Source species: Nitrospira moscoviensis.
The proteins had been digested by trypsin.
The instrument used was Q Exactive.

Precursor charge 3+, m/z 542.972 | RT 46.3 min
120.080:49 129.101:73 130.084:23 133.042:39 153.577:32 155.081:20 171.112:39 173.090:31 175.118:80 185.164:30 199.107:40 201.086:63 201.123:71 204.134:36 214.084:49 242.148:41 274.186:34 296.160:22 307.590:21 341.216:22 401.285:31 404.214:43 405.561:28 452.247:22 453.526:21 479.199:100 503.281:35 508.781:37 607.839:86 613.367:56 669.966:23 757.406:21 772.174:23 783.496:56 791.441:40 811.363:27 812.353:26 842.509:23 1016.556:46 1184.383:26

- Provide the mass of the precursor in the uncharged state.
  1625.894 Da, the result of (m/z minus 1.00728) times 3.

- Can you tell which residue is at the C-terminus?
  Arginine (R).

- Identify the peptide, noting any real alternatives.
  EAIVPTSSTKPDLLR [0.99]

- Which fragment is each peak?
  173.09 = a2, 175.12 = y1, 201.09 = b2, 296.16 = b3-18, 401.29 = y3, 404.21 = SSTK internal, 508.78 = y9^2, 607.84 = y11^2, 613.37 = y5, 842.51 = y7, 1016.56 = y9